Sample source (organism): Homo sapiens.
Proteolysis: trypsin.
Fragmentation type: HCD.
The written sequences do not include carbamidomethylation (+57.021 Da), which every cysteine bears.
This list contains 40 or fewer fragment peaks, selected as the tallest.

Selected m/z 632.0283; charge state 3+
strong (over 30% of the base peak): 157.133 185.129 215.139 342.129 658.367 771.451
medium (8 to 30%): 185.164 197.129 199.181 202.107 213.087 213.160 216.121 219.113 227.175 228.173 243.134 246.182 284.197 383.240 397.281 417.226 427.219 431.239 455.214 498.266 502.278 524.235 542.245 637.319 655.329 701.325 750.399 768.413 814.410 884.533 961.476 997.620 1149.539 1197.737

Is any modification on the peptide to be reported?
None to report.

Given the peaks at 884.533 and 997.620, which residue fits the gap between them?
The gap comes to 113.087. The residue that fits is leucine or isoleucine (L/I), residue mass 113.084.

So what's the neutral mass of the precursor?
Applying (m/z − 1.00728) × 3 yields 1893.063 Da.

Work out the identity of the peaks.
| m/z | ion |
|---|---|
| 431.239 | y3 |
| 216.121 | y3++ |
| 502.278 | y4 |
| 658.367 | y6 |
| 771.451 | y7 |
| 884.533 | y8 |
| 997.620 | y9 |
| 1197.737 | y11 |
| 243.134 | b2 |
| 455.214 | b4 |
| 215.139 | a2 |
| 427.219 | a4 |
| 199.181 | int. IL-CO |
| 213.087 | int. PD |
| 227.175 | int. IL |
| 284.197 | int. LLG |
| 342.129 | int. PDE |
| 397.281 | int. LLLG |
| 542.245 | int. PDEIS |
| 655.329 | int. PDEISI |

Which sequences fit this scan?
#1 EIPDEISILLLGVAHFK - secure